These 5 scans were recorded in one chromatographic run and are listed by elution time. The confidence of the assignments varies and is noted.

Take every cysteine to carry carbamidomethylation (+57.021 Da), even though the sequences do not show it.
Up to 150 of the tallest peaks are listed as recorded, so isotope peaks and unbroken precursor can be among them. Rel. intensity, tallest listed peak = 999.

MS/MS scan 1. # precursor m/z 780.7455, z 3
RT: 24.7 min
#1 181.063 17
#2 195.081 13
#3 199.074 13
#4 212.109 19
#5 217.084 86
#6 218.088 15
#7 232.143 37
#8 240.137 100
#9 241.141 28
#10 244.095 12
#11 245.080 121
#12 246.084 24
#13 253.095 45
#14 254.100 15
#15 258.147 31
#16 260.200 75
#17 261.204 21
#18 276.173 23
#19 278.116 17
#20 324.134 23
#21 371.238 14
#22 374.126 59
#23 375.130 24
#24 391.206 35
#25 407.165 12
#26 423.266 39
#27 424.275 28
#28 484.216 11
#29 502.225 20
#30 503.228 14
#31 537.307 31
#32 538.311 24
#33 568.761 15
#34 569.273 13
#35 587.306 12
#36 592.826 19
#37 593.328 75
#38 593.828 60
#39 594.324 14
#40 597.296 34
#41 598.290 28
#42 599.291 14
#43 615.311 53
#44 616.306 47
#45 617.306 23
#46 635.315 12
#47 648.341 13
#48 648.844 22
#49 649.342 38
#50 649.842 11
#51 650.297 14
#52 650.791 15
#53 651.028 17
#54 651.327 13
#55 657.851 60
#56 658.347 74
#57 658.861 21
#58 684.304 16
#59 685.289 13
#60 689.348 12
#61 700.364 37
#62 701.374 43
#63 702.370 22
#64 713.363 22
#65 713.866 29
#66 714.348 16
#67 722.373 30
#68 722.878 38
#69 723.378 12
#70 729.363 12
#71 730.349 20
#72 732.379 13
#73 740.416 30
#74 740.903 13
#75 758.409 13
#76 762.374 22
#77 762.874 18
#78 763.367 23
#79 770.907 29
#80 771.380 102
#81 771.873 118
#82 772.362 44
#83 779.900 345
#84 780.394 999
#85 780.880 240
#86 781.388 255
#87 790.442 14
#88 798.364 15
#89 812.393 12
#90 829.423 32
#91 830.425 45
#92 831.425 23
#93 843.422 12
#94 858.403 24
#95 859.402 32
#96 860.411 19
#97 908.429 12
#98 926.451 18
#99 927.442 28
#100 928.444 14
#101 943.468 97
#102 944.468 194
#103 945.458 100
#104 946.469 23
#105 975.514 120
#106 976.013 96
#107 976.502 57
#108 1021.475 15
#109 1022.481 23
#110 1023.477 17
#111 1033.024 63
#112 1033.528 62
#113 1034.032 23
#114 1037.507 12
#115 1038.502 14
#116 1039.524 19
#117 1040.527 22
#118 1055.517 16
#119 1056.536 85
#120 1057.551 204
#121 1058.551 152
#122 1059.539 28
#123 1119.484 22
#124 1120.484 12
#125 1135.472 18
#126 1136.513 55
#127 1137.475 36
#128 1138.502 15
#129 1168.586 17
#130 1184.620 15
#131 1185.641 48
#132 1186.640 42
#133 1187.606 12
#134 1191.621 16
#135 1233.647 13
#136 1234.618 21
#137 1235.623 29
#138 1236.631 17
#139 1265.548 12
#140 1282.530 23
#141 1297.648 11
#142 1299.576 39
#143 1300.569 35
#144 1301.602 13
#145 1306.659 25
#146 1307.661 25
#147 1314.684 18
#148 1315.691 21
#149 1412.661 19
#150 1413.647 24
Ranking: {"FKDPNCVGTVLASRPHTLDGR": 0.50}
Measured neutral mass: 2339.215 Da
Matched peaks: y_2 232.143 | b_2 276.173 | b_3 391.206 | y_14(2+) 740.416 | y_18(2+) 975.514 | y_18(2+)+i 976.013 | y_19(2+) 1033.024 | y_19(2+)+i 1033.528 | y_19(2+)+2i 1034.032

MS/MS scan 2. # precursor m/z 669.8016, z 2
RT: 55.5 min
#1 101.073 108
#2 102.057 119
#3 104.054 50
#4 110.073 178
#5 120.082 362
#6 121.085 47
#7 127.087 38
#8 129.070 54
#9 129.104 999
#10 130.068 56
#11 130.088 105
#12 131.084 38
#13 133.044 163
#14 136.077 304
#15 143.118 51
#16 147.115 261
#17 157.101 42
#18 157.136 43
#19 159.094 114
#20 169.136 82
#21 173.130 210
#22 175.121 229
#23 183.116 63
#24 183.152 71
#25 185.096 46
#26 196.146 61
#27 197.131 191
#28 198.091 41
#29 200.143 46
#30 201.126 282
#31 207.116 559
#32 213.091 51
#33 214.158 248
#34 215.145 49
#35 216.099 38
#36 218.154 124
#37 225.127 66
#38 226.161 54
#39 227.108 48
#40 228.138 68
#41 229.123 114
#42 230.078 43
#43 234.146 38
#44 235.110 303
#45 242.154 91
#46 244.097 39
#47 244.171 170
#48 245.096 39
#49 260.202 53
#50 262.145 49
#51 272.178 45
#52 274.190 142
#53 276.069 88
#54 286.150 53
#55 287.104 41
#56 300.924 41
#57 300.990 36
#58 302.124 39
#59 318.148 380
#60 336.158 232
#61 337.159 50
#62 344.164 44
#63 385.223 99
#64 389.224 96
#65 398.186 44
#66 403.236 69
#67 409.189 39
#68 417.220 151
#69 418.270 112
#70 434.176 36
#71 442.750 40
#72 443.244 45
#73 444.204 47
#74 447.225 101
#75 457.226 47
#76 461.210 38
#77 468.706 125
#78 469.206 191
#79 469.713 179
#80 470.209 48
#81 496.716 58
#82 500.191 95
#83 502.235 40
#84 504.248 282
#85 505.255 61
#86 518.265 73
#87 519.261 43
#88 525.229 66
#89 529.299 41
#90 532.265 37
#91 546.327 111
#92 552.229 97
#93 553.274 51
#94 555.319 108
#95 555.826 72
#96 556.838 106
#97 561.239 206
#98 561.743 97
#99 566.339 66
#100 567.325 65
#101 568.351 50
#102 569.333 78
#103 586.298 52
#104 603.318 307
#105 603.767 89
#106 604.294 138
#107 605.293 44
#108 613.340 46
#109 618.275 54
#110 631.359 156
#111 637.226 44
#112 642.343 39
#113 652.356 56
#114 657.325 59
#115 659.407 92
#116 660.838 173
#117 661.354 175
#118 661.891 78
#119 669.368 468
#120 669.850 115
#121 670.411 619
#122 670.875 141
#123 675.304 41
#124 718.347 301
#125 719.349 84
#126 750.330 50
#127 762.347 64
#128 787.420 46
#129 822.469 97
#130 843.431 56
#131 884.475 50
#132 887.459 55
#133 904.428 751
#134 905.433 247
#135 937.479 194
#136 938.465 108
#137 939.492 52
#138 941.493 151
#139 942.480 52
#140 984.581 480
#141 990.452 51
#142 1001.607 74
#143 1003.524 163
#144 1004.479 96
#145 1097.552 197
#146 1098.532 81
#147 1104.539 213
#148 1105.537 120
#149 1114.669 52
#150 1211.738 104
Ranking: no reliable match
Measured neutral mass: 1337.589 Da

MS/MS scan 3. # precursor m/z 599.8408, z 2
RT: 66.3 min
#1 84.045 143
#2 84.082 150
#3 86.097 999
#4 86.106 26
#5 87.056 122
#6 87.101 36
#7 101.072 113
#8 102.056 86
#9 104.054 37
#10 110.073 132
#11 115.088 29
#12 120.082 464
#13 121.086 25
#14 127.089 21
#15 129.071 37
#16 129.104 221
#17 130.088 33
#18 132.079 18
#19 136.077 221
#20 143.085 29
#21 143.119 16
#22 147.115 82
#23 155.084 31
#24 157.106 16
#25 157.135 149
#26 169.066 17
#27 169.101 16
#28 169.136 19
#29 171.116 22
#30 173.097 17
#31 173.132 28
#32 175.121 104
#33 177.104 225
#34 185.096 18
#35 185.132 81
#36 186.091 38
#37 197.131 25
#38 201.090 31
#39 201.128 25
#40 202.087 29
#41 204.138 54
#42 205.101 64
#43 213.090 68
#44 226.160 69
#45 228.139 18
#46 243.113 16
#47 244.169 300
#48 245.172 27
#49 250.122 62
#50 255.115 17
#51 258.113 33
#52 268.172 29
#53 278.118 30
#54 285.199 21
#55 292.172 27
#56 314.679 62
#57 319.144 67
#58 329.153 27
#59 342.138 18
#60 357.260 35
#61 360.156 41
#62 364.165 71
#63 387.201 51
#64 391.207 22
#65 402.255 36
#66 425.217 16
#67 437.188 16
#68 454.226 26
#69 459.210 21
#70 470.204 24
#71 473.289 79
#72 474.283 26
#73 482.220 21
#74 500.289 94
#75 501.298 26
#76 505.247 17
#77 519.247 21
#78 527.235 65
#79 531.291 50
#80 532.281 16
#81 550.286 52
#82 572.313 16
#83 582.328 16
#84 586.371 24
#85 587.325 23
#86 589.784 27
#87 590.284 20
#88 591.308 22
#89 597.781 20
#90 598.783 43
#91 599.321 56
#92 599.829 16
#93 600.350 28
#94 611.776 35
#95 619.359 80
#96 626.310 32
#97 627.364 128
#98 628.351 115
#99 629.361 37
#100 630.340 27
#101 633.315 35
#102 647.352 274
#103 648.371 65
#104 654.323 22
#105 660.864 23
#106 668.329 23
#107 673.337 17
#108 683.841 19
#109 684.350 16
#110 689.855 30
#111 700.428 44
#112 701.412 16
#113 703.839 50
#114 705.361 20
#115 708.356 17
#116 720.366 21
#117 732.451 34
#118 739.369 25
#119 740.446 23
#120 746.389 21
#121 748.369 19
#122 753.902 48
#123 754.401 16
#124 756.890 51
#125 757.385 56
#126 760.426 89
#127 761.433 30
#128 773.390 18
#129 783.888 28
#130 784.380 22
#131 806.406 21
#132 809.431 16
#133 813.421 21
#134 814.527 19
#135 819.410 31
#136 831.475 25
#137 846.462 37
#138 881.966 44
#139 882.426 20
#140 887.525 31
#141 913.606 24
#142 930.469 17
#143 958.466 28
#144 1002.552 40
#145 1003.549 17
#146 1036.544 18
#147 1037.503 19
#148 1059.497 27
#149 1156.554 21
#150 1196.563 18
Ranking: not identified
Measured neutral mass: 1197.667 Da
Seems to contain ions of: RTELFIAAEGIHTGQFVYCGK/4 at m/z 600.06, with y_3 364.165 | b_3 387.201 | b_5 647.352 | b_7 831.475 | y_9 1059.497

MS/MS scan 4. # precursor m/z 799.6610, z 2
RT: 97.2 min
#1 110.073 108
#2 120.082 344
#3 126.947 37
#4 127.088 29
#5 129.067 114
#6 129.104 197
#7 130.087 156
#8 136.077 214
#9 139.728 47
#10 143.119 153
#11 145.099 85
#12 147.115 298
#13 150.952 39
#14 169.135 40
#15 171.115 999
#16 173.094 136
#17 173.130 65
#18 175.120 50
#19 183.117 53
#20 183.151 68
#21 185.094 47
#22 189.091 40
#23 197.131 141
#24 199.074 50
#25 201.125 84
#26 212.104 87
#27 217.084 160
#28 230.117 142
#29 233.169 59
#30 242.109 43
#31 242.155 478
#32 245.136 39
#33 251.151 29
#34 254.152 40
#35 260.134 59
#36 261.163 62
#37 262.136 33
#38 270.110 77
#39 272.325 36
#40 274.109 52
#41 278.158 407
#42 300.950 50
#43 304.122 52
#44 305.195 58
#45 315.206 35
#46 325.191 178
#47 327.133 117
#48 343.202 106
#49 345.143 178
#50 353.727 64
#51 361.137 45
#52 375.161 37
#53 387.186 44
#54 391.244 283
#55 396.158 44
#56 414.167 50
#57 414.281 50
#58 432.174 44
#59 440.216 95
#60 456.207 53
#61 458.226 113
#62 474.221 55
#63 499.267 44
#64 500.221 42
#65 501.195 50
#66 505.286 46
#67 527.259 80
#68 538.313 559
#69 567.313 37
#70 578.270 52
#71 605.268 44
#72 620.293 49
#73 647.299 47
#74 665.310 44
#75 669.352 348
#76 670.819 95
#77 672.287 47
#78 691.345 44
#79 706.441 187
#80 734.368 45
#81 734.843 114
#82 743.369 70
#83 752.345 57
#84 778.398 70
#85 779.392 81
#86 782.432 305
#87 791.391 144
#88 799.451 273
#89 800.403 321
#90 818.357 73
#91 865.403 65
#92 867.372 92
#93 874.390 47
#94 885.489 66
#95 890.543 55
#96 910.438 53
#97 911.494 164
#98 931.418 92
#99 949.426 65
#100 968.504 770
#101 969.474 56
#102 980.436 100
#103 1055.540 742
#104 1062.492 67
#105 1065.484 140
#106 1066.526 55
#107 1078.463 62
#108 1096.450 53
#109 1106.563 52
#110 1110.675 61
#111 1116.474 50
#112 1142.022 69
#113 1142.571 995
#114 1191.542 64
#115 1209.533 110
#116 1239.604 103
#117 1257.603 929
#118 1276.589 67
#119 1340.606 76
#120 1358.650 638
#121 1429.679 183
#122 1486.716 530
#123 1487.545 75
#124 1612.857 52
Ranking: no confident match
Measured neutral mass: 1597.307 Da

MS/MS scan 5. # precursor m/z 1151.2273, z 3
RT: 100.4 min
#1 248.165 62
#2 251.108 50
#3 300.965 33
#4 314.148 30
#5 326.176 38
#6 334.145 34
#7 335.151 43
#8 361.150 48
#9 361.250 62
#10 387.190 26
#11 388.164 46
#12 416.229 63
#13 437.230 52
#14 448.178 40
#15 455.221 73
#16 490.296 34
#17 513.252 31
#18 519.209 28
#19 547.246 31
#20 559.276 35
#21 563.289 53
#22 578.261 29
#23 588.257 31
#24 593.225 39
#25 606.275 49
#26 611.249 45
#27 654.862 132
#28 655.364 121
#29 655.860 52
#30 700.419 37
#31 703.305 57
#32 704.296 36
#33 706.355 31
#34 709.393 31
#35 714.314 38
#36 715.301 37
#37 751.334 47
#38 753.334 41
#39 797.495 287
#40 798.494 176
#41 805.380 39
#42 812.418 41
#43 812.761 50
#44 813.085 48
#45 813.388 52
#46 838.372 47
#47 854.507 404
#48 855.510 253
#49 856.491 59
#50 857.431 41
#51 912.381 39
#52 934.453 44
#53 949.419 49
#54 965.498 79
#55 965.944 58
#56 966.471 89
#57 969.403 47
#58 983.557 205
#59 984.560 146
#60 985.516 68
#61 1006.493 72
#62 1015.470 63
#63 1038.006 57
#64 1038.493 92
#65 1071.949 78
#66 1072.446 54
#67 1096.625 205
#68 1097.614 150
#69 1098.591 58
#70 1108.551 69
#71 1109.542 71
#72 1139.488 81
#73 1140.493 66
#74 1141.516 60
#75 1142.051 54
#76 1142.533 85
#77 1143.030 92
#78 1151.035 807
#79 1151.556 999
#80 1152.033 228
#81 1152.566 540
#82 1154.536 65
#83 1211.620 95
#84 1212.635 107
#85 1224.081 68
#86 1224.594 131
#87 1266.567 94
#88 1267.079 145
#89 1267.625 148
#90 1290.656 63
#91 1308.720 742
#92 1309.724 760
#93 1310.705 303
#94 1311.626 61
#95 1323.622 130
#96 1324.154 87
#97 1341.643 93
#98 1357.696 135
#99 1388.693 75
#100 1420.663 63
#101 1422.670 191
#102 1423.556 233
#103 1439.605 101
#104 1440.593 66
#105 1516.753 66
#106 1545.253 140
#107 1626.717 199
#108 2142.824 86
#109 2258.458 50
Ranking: unknown
Measured neutral mass: 3450.660 Da

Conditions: The sample originates from Homo sapiens. Experimental condition: strain: HK-2; material: cells. Protein cleavage by trypsin. Peptides were fragmented with HCD and the spectra were recorded on Q Exactive.